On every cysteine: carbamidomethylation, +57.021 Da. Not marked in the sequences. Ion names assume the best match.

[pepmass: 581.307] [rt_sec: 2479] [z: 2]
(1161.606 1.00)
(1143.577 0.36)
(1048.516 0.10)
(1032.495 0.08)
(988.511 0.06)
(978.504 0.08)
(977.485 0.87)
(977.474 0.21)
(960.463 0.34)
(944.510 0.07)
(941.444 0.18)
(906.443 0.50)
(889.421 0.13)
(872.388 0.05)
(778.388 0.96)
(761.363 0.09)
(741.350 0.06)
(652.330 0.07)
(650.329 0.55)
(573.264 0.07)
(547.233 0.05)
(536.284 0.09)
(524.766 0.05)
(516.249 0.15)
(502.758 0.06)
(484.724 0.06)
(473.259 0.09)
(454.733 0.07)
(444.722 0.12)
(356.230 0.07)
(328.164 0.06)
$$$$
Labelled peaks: [(536.284, "y4"), (650.329, "y5 +N"), (778.388, "y6 +Q"), (906.443, "y7 +Q"), (977.485, "y8 +A"), (1048.516, "y9 +A"), (524.766, "y9(2+)"), (741.350, "b7"), (761.363, "y6-17"), (889.421, "y7-17"), (444.722, "y7-18(2+)"), (960.463, "y8-17"), (516.249, "y9-17(2+)"), (1161.606, "p"), (328.164, "internal-AQQ")]
Interpretation: LAAQQNDFVR, 99%
Modified residues: none; Chemical formula: C50H80N16O16; Explained intensity: 76%

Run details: Protease used: trypsin. Instrument used: timsTOF HT.